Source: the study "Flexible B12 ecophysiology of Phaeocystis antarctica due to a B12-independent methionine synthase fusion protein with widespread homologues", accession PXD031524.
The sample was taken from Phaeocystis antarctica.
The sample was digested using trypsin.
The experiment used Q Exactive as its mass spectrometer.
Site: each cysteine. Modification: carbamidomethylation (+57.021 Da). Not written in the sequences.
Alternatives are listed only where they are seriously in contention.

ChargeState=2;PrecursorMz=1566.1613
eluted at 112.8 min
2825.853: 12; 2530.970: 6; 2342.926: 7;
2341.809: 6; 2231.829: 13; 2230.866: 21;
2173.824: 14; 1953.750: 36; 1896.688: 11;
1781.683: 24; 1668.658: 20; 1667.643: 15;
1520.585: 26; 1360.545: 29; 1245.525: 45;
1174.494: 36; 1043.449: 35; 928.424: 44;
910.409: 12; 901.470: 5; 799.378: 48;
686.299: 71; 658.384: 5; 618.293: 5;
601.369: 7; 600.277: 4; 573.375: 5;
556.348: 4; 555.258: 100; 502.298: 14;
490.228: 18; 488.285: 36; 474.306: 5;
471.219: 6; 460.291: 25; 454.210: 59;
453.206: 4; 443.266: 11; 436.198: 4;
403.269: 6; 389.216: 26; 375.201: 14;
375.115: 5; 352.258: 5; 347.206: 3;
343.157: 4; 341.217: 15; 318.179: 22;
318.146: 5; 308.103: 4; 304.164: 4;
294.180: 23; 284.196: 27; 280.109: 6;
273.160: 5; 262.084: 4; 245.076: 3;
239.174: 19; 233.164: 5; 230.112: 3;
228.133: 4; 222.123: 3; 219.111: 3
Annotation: 555.258 [y4] | 686.299 [y5] | 454.210 [y3] | 799.378 [y6] | 1245.525 [y10] | 928.424 [y7] | 1174.494 [y9] | 488.285 [b5] | 1953.750 [y16] | 1043.449 [y8] | 1360.545 [y11] | 284.196 [b3] | 1520.585 [y12] | 389.216 [internal AIFG] | 460.291 [a5] | 1781.683 [y14] | 294.180 [y2] | 318.179 [internal IFG] | 2230.866 [y19] | 1668.658 [y13 iso1] | 1667.643 [y13] | 375.201 [internal FGLG] | 2173.824 [y18] | 910.409 [y7-18] | 601.369 [b6] | 280.109 [internal FC-28] | 2530.970 [y22] | 901.470 [b9] | 573.375 [a6] | 658.384 [b7] | 228.133 [internal GLG] | 262.084 [internal TC] | 308.103 [internal FC] | 343.157 [internal GLGD] | 436.198 [y3-18] | 245.076 [internal DE]
What it could be:
1. VAIFGLGDQGGYGDNFCDAMDELMTCFK - confident, 98%
Elemental formula: C135H199N33O45S4; Protein match: Flavodoxin-like domain-containing protein (PANT1444_LOCUS19329, A0A6T7TZC0); Precursor neutral mass: 3130.308 Da; Order taken from the database: V1-I3, F4-G5, D8-Q9, G11-Y12, G13-D14, F27-K28